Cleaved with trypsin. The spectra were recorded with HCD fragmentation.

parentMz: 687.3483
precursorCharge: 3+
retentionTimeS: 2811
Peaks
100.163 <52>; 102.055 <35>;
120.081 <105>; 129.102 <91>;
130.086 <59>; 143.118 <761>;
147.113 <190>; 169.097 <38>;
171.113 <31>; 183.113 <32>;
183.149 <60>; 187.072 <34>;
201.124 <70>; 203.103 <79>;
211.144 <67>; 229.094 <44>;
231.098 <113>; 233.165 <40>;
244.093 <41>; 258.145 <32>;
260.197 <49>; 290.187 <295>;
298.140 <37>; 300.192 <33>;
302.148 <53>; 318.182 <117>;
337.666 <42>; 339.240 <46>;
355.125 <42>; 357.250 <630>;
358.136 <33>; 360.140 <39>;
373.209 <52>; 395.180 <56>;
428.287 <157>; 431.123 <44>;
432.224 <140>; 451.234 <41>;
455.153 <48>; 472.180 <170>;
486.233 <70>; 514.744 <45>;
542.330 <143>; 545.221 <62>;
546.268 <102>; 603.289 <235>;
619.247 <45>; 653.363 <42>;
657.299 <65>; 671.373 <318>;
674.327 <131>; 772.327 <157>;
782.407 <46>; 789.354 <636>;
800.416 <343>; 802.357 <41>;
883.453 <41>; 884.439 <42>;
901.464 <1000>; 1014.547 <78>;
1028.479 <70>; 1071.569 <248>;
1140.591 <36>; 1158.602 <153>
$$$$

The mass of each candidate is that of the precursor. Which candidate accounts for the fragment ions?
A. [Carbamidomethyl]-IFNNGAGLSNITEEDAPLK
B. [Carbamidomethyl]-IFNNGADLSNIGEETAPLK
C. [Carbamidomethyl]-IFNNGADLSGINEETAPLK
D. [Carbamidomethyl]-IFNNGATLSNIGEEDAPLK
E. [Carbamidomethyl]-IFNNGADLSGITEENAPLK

E. Matching the b and y ions to the spectrum gives 11 for A, 13 for B, 16 for C, 10 for D and 19 for E.

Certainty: 85%
Annotated peaks: {"102.055": "imm. E", "120.081": "imm. F", "129.102": "y1-H2O+", "130.086": "y1-NH3+", "143.118": "a1+", "147.113": "y1+", "169.097": "int. AP", "171.113": "b1+", "183.113": "int. LS-H2O", "183.149": "int. PL-CO", "187.072": "int. AD", "201.124": "int. LS", "203.103": "int. TE-CO", "211.144": "int. PL", "229.094": "int. NN", "231.098": "int. TE", "244.093": "int. EN", "258.145": "int. LSG", "260.197": "y2+", "290.187": "a2+", "318.182": "b2+", "339.240": "y3-H2O+", "357.250": "y3+", "358.136": "int. NGAD", "360.140": "int. TEE", "428.287": "y4+", "432.224": "b3+", "451.234": "y8++", "542.330": "y5+", "546.268": "b4+", "603.289": "b5+", "653.363": "y6-H2O+", "657.299": "b6-NH3+", "671.373": "y6+", "674.327": "b6+", "772.327": "b7-NH3+", "782.407": "y7-H2O+", "789.354": "b7+", "800.416": "y7+", "883.453": "y8-H2O+", "901.464": "y8+", "1014.547": "y9+", "1028.479": "b10-H2O+", "1071.569": "y10+", "1140.591": "y11-H2O+", "1158.602": "y11+"}